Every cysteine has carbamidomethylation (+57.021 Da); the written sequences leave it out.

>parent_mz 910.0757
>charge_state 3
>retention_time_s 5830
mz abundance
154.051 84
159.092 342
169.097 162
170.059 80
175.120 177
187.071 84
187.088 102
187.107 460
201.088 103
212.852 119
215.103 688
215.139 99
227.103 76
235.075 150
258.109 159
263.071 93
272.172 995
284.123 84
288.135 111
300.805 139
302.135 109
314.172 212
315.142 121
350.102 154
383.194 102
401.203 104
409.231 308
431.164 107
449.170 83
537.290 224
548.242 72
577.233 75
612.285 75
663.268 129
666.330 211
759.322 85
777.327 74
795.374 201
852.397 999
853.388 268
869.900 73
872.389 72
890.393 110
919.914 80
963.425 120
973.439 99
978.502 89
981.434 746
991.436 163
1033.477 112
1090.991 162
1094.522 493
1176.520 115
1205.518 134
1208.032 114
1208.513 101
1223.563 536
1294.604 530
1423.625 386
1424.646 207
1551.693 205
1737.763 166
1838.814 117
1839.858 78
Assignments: 159.092: W immonium; 175.120: y1; 187.071: internal EG; 187.107: a2; 201.088: internal EA; 215.103: b2; 215.139: internal LT; 235.075: internal SM[Oxidation]; 258.109: internal QE; 263.071: internal M[Oxidation]D; 272.172: y2; 284.123: internal DVS-18; 288.135: internal TW; 302.135: internal DVS; 314.172: b3; 315.142: internal WQ; 350.102: internal SM[Oxidation]D; 383.194: b4-18; 401.203: b4; 409.231: y3; 449.170: internal DVSM[Oxidation]; 537.290: y4; 548.242: b5; 612.285: y10(2+); 663.268: b6; 666.330: y5; 795.374: y6; 852.397: y7; 872.389: b9-18; 890.393: b9; 919.914: y15(2+); 963.425: y8-18; 973.439: b10-18; 981.434: y8; 991.436: b10; 1033.477: y18(2+); 1090.991: y19(2+); 1094.522: y9; 1208.032: y21(2+); 1223.563: y10; 1294.604: y11; 1423.625: y12; 1551.693: y13; 1737.763: y14; 1838.814: y15
Ranking:
  VDVSM[Oxidation]DGGLTWQEAELEGEEQHPR	99%
Mods: oxidation on M5
Calculated mass: 2727.2082 Da
Bonds covered: 20 of 23
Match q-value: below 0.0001
Protein: Sulfite oxidase, mitochondrial (Suox, Q07116)
Position in protein: 461-484
Measured neutral mass: 2727.205 Da
Order taken from the database: V1-D2, G7-L9

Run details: Organism(s): Rattus norvegicus. Sample details: strain: Sprague-Dawley; material: liver; treatment: none (standard diet alone); dose: 0 mg/kg body weight; medium: standard diet; time: 12 weeks. Protease for the digest: trypsin. The mass spectrometer used was Q Exactive, with HCD as the fragmentation method.